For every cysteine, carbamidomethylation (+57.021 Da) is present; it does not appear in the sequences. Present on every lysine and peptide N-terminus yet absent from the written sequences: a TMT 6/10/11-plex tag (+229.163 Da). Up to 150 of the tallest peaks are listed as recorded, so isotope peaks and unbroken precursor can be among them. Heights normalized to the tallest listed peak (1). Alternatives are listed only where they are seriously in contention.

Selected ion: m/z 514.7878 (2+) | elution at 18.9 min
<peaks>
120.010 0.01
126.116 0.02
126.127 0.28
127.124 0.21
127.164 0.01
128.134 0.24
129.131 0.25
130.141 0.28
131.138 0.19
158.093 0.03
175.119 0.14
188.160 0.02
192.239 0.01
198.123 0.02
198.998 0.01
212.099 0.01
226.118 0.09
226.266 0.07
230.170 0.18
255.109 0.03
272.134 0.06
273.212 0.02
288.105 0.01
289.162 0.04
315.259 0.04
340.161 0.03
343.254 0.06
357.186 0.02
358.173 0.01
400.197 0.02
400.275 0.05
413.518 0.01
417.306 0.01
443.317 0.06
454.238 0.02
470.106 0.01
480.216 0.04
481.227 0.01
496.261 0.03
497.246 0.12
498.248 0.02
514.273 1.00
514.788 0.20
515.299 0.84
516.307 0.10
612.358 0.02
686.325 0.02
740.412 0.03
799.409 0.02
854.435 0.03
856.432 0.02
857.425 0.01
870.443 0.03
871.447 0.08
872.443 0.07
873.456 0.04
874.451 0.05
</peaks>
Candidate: LGDPQNR - high
PTMs: only the fixed ones | Error: -0.3 ppm | Explained intensity: 48% | Protein: CCAAT/enhancer-binding protein zeta (CEBPZ, Q03701) | Species: Homo sapiens | Measured neutral mass: 1027.561 Da | Order not shown by the fragments: D3-P4
Annotated peaks:
- tag reporter, 126.116
- tag reporter, 126.127
- tag reporter, 127.124
- tag reporter, 128.134
- tag reporter, 129.131
- tag reporter, 130.141
- tag reporter, 131.138
- y1-NH3, 158.093
- y1, 175.119
- cleaved tag, 230.170
- y2-NH3, 272.134
- y2, 289.162
- a1, 315.259
- PQN internal, 340.161
- b1, 343.254
- y3-NH3, 400.197
- b2, 400.275
- y4-H2O, 496.261
- y4-NH3, 497.246
- y4-NH3 iso1, 498.248
- p(2+), 514.788
- b4, 612.358
- y6, 686.325
- b5, 740.412

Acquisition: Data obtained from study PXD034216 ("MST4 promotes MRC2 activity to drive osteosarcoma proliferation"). Organism of origin: Homo sapiens. Conditions of this sample: strain: SaOS-2; material: osteosarcoma cells; tmt mix: MST4 overexpression and empty vector control, three replicates each. Protease for the digest: trypsin. Mass spectrometer: Orbitrap Fusion. Fragmentation method: HCD.